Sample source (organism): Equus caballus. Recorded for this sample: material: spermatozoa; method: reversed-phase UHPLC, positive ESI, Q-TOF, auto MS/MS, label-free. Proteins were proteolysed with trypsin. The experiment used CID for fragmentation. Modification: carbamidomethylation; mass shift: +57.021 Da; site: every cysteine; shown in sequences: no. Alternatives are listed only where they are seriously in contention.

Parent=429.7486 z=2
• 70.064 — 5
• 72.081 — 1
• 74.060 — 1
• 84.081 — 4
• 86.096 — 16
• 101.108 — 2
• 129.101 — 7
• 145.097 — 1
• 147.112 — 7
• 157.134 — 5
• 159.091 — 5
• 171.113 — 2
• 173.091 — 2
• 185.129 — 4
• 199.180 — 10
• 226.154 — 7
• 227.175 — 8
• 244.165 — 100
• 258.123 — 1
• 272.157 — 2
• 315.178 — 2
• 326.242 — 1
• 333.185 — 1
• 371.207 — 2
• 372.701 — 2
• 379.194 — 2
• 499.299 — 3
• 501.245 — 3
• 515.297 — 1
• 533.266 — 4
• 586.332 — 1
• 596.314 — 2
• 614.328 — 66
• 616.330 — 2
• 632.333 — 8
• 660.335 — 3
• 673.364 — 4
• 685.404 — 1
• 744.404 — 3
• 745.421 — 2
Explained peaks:
immonium P: 70.064
immonium K-NH3: 84.081
immonium L/I: 86.096
immonium K: 101.108
y_1-H2O: 129.101
y_1: 147.112
a_2: 157.134
immonium W: 159.091
b_2: 185.129
y_2-H2O: 226.154
y_2: 244.165
int. AW: 258.123
int. WK: 315.178
b_3: 371.207
y_6 2+: 372.701
b_4: 499.299
int. AWKD: 501.245
a_5: 586.332
b_5-H2O: 596.314
b_5: 614.328
y_5: 673.364
y_6: 744.404
Peptide candidates:
- IAWKDPK selected as M+1 [85%]
- ILVEAEGK [10%]
Another sequence also explains some of the peaks.
Modifications: none
Elemental formula: C41H64N10O10
Theoretical neutral mass: 856.4807 Da
Explained intensity: 83%
Backbone bonds with an ion: 6 of 6
Measured neutral mass: 857.483 Da (M+1 peak)
Residues the ladder does not order: none